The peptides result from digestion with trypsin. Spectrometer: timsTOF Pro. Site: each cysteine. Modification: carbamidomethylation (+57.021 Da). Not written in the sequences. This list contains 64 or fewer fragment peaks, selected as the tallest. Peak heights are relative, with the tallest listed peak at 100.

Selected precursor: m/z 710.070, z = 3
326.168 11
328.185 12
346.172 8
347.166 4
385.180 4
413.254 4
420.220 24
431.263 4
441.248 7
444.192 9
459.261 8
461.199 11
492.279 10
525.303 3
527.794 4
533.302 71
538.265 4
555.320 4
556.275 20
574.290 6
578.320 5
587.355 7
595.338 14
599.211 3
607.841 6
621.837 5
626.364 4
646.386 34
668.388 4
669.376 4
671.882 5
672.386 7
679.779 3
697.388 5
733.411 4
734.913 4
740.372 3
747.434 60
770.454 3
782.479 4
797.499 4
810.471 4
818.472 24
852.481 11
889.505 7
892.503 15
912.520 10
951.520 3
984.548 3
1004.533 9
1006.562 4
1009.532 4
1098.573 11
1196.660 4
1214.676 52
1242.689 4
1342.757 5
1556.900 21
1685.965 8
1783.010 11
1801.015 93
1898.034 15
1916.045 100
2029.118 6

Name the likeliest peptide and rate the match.
VIDPFTIKPLDAATILSSAR
Confidence: confident

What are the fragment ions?
420.220,y4
533.302,y5
646.386,y6
747.434,y7
818.472,y8
889.505,y9
1004.533,y10
1214.676,y12
607.841,y12++
1342.757,y13
671.882,y13++
1556.900,y15
852.481,y16++
1801.015,y17
1916.045,y18
2029.118,y19
328.185,b3
1196.660,y12-H2O
1685.965,y16-H2O
1783.010,y17-H2O
892.503,y17-NH3++
1898.034,y18-H2O
1006.562,y19-NH3++
326.168,IDP internal
346.172,PFT internal
459.261,PFTI internal
461.199,DPFT internal
587.355,PFTIK internal
672.386,y13++ isotope

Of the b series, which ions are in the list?
b3.

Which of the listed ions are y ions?
y4, y5, y6, y7, y8, y9, y10, y12, y13, y15, y16, y17, y18 and y19.

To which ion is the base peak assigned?
The peak at m/z 1916.045 is the ion y18, which here means the last 18 residues (DPFTIKPLDAATILSSAR), charge 1+.

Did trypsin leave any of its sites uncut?
Zero missed sites.